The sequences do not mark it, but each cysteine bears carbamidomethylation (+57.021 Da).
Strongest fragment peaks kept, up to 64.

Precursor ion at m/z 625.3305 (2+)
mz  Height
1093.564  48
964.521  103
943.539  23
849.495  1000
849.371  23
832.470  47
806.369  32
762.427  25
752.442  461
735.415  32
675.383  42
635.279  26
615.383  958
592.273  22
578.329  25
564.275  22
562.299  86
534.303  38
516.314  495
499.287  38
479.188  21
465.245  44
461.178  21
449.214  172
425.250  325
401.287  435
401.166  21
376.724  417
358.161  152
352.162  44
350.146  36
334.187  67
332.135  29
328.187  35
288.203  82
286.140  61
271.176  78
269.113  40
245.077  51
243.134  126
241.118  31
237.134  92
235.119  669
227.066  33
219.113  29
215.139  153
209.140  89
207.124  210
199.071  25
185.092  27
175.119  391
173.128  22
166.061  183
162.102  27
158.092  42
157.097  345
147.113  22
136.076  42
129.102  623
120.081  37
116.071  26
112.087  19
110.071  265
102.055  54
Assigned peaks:
* 849.495 = y7
* 615.383 = y5
* 235.119 = int. PH
* 129.102 = a1
* 516.314 = y4
* 752.442 = y6
* 401.287 = y3
* 376.724 = y6^2+
* 175.119 = y1
* 157.097 = b1
* 425.250 = y7^2+
* 110.071 = immonium H
* 207.124 = int. PH-CO
* 449.214 = int. DPHV
* 964.521 = y8
* 237.134 = int. HV
* 209.140 = int. HV-CO
* 562.299 = int. PHVDI
* 288.203 = y2
* 271.176 = y2-NH3
* 334.187 = int. PHV
* 286.140 = b2
* 102.055 = immonium E
* 245.077 = int. ED
* 1093.564 = y9
* 832.470 = y7-NH3
* 465.245 = int. HVDI
* 352.162 = int. HVD
* 158.092 = y1-NH3
* 675.383 = int. PHVDII
* 499.287 = y4-NH3
* 350.146 = int. DPH
* 328.187 = int. VDI
* 227.066 = int. ED-H2O
* 735.415 = y6-NH3
* 635.279 = b5
* 849.371 = b7
* 479.188 = int. EDPH
* 401.166 = b3
* 112.087 = immonium R-NH3
ID: (carb)-LEDPHVDIIR, probability 99%
Monoisotopic mass: 1248.6463 Da; Error: +0.2 ppm; Share of listed intensity explained: 87%; Cleavages seen: 9 of 9; Protein's organism: Homo sapiens; Precursor neutral mass: 1248.646 Da; Order not shown by the fragments: none

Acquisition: Sample origin: Homo sapiens. The proteins were cleaved with trypsin. Fragmentation: HCD.